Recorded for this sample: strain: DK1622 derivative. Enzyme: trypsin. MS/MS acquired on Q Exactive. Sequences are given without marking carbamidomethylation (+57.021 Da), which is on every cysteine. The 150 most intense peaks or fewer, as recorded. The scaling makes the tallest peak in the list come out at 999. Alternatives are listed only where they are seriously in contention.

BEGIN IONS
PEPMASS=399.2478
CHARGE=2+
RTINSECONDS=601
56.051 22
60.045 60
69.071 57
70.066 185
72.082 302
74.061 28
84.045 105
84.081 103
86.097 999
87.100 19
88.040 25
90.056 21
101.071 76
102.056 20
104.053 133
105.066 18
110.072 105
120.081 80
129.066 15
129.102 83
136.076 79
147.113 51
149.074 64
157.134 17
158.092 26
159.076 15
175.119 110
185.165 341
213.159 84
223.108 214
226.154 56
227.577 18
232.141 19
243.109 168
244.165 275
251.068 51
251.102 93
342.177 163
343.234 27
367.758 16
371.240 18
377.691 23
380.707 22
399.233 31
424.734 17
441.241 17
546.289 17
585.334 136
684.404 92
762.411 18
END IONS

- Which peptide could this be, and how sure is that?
  IVNQVPK, 0.99

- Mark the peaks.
  immonium P (70.066), immonium V (72.082), immonium Q-NH3 (84.045), immonium K-NH3 (84.081), immonium L/I (86.097), immonium L/I M+1 (87.100), immonium Q (101.071), y1-H2O (129.102), y1 (147.113), a2 (185.165), b2 (213.159), y2-H2O (226.154), internal-NQ (243.109), y2 (244.165), internal-VNQ (342.177), y3 (343.234), y5 (585.334), y6 (684.404)